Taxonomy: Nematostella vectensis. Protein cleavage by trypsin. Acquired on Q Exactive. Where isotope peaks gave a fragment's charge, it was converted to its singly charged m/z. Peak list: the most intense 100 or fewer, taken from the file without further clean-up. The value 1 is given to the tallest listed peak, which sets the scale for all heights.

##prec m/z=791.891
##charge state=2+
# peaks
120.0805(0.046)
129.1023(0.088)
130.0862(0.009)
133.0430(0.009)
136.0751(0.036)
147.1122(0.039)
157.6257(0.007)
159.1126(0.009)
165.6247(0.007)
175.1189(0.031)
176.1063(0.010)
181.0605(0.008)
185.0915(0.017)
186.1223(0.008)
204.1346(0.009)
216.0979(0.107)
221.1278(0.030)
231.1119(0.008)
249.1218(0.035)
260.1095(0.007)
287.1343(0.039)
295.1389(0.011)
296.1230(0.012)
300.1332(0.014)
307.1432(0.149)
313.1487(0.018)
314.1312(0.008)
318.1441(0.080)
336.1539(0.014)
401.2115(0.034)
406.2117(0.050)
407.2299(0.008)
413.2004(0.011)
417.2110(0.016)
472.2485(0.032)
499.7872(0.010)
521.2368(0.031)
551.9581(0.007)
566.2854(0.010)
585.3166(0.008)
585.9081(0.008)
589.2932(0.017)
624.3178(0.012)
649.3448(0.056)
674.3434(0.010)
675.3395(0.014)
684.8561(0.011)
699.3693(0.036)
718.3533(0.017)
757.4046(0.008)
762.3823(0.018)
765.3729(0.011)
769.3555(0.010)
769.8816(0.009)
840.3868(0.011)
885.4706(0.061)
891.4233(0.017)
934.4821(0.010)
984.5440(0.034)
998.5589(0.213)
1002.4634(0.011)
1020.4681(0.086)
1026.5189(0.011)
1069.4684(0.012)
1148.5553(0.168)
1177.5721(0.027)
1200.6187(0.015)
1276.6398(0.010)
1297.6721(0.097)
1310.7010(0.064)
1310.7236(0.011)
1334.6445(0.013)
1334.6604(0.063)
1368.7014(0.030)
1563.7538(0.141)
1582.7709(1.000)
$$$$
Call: FTSVKEELQDVC(cam)K [firm, 99%]
Molecular formula: C68H111N17O24S
Cleavages seen: 12 of 12
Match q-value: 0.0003
Protein: Nitric oxide synthase (NEMVEDRAFT_v1g110599, A7SA75)
Position in protein: 657-669
Protein's organism: Nematostella vectensis
Measured neutral mass: 1581.767 Da
Residues whose order the peaks leave open: none
Peak identities: 147.1122 y(1)+, 307.1432 y(2)+, 406.2117 y(3)+, 521.2368 y(4)+, 762.3823 y(6)+, 891.4233 y(7)+, 1020.4681 y(8)+, 1148.5553 y(9)+, 624.3178 y(10)++, 1334.6604 y(11)+, 718.3533 y(12)++, 249.1218 b(2)+, 336.1539 b(3)+, 934.4821 b(8)+, 1177.5721 b(10)+, 589.2932 b(10)++, 1276.6398 b(11)+, 129.1023 y(1)-H2O+, 130.0862 y(1)-NH3+, 1002.4634 y(8)-H2O+, 231.1119 b(2)-H2O+, 318.1441 b(3)-H2O+, 417.2110 b(4)-H2O+, 674.3434 b(6)-H2O+, 675.3395 b(6)-NH3+, 221.1278 a(2)+, 1582.7709 parent+, 120.0805 Imm-F, 133.0430 Imm-C(cam)